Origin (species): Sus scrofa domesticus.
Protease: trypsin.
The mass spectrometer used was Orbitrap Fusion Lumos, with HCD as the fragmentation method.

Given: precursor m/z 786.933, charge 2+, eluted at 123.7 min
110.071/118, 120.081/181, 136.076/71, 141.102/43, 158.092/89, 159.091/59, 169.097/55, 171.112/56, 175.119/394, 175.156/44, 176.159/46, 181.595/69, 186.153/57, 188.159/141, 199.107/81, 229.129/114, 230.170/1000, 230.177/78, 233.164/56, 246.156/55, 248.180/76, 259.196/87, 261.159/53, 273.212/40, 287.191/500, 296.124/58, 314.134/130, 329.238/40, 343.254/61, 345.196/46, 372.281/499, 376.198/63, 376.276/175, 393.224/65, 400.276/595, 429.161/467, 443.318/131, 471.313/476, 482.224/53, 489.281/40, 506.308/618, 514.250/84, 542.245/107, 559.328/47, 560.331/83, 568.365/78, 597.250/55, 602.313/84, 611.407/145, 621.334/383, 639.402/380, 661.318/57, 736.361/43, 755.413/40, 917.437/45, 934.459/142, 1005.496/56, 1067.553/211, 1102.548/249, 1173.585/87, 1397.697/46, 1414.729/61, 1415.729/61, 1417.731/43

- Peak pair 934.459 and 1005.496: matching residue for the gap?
  Observed 71.037, residue mass 71.037, matched to alanine (A).

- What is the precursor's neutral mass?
  1571.851 Da, from (m/z − 1.00728) × 2.

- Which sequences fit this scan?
  (+229.16)-GLAPAPTDDLFAR, 0.99

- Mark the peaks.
  F immonium 120.08
int(AP-CO) 141.10
y1-NH3 158.09
int(AP) 169.10
int(PT-CO) 171.11
y1 175.12
int(PT) 199.11
y2-NH3 229.13
whole tag 230.17
int(LF-CO) 233.16
y2 246.16
a1 259.20
int(LF) 261.16
b1 287.19
int(PTD-H2O) 296.12
int(PTD) 314.13
a2 372.28
y3-NH3 376.20
y3 393.22
b2 400.28
int(PTDD) 429.16
a3 443.32
b3 471.31
int(PAPTD) 482.22
y4-NH3 489.28
y4 506.31
int(PTDDL) 542.25
b4 568.37
int(PAPTDD) 597.25
a5 611.41
y5 621.33
b5 639.40
y6 736.36
y8-NH3 917.44
y8 934.46
y9 1005.50
b9 1067.55
y10 1102.55
y11 1173.59

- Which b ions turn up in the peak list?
  b1, b2, b3, b4, b5 and b9.

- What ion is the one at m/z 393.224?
  The annotation at m/z 393.224 is y3, which stands for the last 3 residues (FAR), charge 1+.